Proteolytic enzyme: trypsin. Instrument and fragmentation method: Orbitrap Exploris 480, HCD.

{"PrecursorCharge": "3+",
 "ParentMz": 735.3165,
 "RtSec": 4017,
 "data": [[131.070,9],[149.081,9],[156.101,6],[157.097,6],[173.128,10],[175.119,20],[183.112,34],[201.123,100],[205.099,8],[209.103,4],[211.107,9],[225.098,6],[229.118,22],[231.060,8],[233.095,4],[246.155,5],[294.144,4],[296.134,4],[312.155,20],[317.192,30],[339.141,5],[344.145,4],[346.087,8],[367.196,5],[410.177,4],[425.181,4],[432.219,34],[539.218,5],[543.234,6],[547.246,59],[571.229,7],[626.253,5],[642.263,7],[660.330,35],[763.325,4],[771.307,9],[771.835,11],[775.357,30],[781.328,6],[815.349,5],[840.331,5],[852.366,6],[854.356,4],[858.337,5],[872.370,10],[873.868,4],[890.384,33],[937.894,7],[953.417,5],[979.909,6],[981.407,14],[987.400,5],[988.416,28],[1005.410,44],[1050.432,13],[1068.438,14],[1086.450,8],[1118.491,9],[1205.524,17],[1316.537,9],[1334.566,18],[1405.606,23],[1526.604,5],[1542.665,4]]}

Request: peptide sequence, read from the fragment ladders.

The precursor ion at m/z 735.3165 carries charge 3+, so its neutral mass is 2202.928 Da.

y ladder as read from the C-terminus, with water plus a proton (19.018) as the base:
y1 175.119: +156.101 = R
y2 246.155: +71.036 = A
y3 317.192: +71.037 = A
y4 432.219: +115.027 = D
y5 547.246: +115.027 = D
y6 660.330: +113.084 = L/I
y7 775.357: +115.027 = D
y8 890.384: +115.027 = D
y9 1005.410: +115.026 = D
y10 1118.491: +113.081 = L/I
y11 1205.524: +87.033 = S
y12 1334.566: +129.042 = E
y13 1405.606: +71.040 = A
y14 1542.665: +137.059 = H
End of the y ladder to MH+: 661.27 = a gap, left open

b series, read from the N-terminus, beginning at a proton (1.007):
b2 229.118: +228.111 = maybe D + L/I, or E + V, or M + P; order not shown
b 1086.450: +857.332 = a gap, left open

Across the two ladders, b 229.118 to the complement of y 1542.665: 433.16 = a gap, left open

Combined: [gap 228.111][gap 433.16]HAESLDDDLDDAAR. These steps give only the mass of each gap. L stands for leucine or isoleucine, which have the same mass.

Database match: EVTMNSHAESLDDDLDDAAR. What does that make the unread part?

228.111 = EV (calculated 228.111)
433.16 = TMNS (calculated 433.163)
Calculated mass 2202.934 Da; observed 2202.928 Da.

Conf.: 0.99
Ions assigned:
  175.12 y1
  201.12 a2
  205.10 int. TM-CO
  209.10 int. HA
  211.11 b2-H2O
  225.10 int. SH
  229.12 b2
  231.06 int. DD
  233.10 int. TM
  246.16 y2
  296.13 int. SHA
  312.16 b3-H2O
  317.19 y3
  339.14 int. NSH
  344.15 int. LDD
  346.09 int. DDD
  410.18 int. NSHA
  432.22 y4
  547.25 y5
  660.33 y6
  763.33 y14-NH3++
  771.84 y14++
  775.36 y7
  781.33 b7-H2O
  815.35 y15++
  852.37 b8-H2O
  872.37 y16++
  890.38 y8
  937.89 y17++
  981.41 b9-H2O
  987.40 y9-H2O
  988.42 y18++
  1005.41 y9
  1068.44 b10-H2O
  1086.45 b10
  1118.49 y10
  1205.52 y11
  1334.57 y12
  1405.61 y13
  1526.60 b14-H2O
  1542.67 y14